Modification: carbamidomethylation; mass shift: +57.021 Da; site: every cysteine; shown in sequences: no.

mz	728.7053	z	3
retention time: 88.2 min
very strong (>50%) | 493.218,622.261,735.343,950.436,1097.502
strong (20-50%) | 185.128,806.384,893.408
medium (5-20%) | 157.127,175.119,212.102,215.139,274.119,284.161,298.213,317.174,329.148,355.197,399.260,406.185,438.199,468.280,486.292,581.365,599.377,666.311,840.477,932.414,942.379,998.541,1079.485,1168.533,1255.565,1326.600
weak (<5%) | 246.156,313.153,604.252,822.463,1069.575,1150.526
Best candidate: LALTSLSTAASAFGSALESCAR (0.99)
Modified residues: only the fixed ones
Calculated mass: 2183.0892 Da
Explained intensity: 85%
Backbone bonds with an ion: 18 of 21
Protein match: IVY1 protein (SMACR_05470, A0A8S8ZIE2)
Protein positions: 75-96
Organism: Sordaria macrospora
Measured neutral mass: 2183.094 Da
Stretches of unproven order: L1-A2, S7-A9
What each peak is: y1 175.12; b2 185.13; int(LT) 215.14; y2 246.16; b3 298.21; b4 399.26; y3 406.19; b5-H2O 468.28; b5 486.29; y4 493.22; b6-H2O 581.37; b6 599.38; y5-H2O 604.25; y5 622.26; y6 735.34; y7 806.38; b9-H2O 840.48; y8 893.41; y9-H2O 932.41; y9 950.44; b11-H2O 998.54; y10-H2O 1079.49; y10 1097.50; y11-H2O 1150.53; y11 1168.53; y12 1255.57; y13 1326.60

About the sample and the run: Species of origin: Sordaria macrospora. Sample details: strain: R19027 (wild type); genotype: wild type; genome: PRJNA391581; material: mycelium; time: 7 days; medium: BMM liquid medium; method: trypsin digestion, pH 8. The peptides result from digestion with trypsin.